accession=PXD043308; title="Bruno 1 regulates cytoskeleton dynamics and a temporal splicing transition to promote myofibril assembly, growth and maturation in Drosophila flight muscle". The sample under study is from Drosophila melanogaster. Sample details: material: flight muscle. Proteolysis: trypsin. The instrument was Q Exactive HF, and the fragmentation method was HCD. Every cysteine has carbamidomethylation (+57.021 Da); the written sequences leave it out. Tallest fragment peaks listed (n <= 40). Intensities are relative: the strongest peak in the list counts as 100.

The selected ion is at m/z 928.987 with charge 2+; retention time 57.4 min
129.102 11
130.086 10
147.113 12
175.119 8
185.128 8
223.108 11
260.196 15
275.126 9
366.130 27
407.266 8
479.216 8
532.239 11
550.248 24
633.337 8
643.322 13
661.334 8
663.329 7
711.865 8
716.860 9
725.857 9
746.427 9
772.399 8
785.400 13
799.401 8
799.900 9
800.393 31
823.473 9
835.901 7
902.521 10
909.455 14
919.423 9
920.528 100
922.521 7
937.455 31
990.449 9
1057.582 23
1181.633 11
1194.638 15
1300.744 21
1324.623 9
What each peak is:
y(1) 147.113
y(2) 260.196
y(3) 407.266
y(7) 823.473
y(8) 920.528
y(9) 1057.582
y(10) 1194.638
y(13)(2+) 746.427
b(3) 366.130
b(4) 479.216
b(5) 550.248
b(6) 663.329
b(7) 800.393
b(8) 937.455
b(13)(2+) 725.857
b(14)(2+) 799.401
y(1)-H2O 129.102
y(1)-NH3 130.086
y(8)-H2O 902.521
b(5)-H2O 532.239
b(12)-H2O(2+) 643.322
b(13)-H2O(2+) 716.860
a(2) 223.108
a(7) 772.399
a(8) 909.455
LA internal 185.128
HH internal 275.126
PPATFF internal 661.334
b(14)(2+) iso1 799.900
Possible sequences:
1. SYDLAIHHPPATFFLK | confident, 99%
Modifications: none | Elemental formula: C90H129N21O22 | Intensity explained: 81% | Source protein: Large ribosomal subunit protein uL11m (mRpL11, Q9VFJ2) | Species: Drosophila melanogaster | Measured neutral mass: 1855.959 Da | Residues the ladder does not order: S1-D3, P10-F13